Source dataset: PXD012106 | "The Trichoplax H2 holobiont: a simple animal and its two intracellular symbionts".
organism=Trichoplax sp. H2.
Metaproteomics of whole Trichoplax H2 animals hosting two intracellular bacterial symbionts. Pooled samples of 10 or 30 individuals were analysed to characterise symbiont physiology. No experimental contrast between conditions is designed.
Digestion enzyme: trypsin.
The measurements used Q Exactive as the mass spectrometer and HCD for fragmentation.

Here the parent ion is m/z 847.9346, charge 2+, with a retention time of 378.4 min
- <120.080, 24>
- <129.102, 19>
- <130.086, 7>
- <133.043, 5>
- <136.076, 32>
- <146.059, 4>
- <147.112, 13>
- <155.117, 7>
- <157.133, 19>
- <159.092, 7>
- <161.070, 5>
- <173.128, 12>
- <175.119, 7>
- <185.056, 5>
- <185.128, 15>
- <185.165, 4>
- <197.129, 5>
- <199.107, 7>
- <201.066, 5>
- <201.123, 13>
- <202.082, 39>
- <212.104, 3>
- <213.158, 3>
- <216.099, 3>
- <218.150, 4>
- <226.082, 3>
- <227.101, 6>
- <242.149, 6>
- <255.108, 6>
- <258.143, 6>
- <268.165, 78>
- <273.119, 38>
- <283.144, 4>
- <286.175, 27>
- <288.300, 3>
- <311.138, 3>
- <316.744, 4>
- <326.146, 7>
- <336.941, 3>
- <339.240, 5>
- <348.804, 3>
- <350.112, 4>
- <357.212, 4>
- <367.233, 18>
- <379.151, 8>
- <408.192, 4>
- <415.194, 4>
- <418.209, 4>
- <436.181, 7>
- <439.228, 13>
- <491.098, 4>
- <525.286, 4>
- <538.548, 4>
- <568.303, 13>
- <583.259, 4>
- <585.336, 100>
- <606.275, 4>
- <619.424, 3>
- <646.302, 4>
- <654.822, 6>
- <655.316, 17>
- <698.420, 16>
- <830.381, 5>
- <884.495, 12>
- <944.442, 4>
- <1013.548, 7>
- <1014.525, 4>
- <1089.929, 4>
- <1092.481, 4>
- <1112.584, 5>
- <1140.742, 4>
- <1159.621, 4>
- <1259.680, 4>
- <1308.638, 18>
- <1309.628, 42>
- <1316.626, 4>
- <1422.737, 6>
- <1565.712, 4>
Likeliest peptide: NSAYFVEWIPNNIK
Match probability: 99%
Alternative assignments: none
Chemical formula: C80H115N19O22
Calculated monoisotopic mass: 1693.8464 Da
Intensity explained: 47%
Cleavages seen: 9 of 13
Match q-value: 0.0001
Protein match: Tubulin beta chain (TRIADDRAFT_22309, B3RS67)
Order not shown by the fragments: N1-S2, P10-I13
Assignments: 147.112 is y1; 585.336 is y5; 698.420 is y6; 884.495 is y7; 1013.548 is y8; 1259.680 is y10; 1422.737 is y11; 202.082 is b2; 273.119 is b3; 436.181 is b4; 583.259 is b5; 129.102 is y1-H2O; 130.086 is y1-NH3; 357.212 is y3-NH3; 568.303 is y5-NH3; 185.056 is b2-NH3; 255.108 is b3-H2O; 212.104 is int PN; 283.144 is int YF-CO; 311.138 is int YF; 326.146 is int PNN; 415.194 is int VEW; 439.228 is int IPNN; 120.080 is imm F; 136.076 is imm Y; 159.092 is imm W